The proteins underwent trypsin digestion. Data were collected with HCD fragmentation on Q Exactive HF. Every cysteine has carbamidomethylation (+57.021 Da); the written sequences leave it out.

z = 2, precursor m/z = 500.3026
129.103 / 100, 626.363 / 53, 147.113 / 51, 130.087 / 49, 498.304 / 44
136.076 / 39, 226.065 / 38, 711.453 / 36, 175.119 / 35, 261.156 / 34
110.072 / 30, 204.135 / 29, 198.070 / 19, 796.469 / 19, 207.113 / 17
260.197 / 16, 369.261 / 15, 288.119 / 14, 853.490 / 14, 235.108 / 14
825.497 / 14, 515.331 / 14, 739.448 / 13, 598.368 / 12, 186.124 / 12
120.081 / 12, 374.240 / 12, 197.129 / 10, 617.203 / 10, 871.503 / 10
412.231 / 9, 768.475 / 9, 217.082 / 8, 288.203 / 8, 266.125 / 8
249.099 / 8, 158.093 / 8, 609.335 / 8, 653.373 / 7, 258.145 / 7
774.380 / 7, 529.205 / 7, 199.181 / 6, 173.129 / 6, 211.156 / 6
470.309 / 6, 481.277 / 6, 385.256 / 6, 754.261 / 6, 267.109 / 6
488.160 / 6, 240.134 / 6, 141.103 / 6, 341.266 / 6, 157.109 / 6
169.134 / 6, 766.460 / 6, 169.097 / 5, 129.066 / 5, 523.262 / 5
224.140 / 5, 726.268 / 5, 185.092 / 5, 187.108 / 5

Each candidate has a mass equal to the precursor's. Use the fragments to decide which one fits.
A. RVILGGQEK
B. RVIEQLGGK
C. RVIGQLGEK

RVIEQLGGK, option B. Matched b and y fragment ions: 3 for A, 10 for B and 3 for C.

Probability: 99%
Fragment ions: 147.113: y1 +K | 204.135: y2 +G | 261.156: y3 +G | 374.240: y4 +L | 369.261: b3 +RVI | 498.304: b4 +E | 626.363: b5 +Q | 739.448: b6 +L | 796.469: b7 +G | 853.490: b8 +G | 129.103: y1-18 | 130.087: y1-17 | 186.124: y2-18 | 187.108: y2-17 | 481.277: b4-17 | 609.335: b5-17 | 341.266: a3 | 470.309: a4 | 598.368: a5 | 711.453: a6 | 768.475: a7 | 825.497: a8